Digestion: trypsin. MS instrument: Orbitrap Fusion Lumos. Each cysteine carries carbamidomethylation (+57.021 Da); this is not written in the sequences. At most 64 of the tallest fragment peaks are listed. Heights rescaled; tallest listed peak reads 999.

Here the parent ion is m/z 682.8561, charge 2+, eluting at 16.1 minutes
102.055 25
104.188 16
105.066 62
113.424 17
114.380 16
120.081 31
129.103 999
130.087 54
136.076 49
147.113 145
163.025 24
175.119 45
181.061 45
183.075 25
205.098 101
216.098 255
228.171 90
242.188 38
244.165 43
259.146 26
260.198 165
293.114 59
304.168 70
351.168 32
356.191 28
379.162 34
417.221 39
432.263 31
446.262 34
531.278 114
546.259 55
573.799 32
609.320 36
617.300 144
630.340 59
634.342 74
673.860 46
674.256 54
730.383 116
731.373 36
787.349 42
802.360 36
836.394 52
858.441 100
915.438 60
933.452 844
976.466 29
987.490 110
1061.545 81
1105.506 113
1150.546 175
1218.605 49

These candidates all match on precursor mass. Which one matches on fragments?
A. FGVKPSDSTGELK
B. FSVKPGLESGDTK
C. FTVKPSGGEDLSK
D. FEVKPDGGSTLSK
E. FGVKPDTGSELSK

FGVKPSDSTGELK, listed as A. Matched ions (b and y): 16 for A, 3 for B, 3 for C, 3 for D and 10 for E.

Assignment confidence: secure, 99%
Fragment assignments: 129.103 is y(1)-H2O, 933.452 is y(9), 260.198 is y(2), 147.113 is y(1), 531.278 is y(10) 2+, 1105.506 is b(11), 205.098 is b(2), 228.171 is internal VK, 1061.545 is y(10), 634.342 is y(6), 304.168 is b(3), 915.438 is y(9)-H2O, 130.087 is y(1)-NH3, 836.394 is y(8), 1218.605 is b(12), 673.860 is prec-H2O 2+, 242.188 is y(2)-H2O, 731.373 is b(7), 609.320 is y(12) 2+, 446.262 is y(4), 120.081 is imm. F, 432.263 is b(4), 976.466 is b(10), 102.055 is imm. E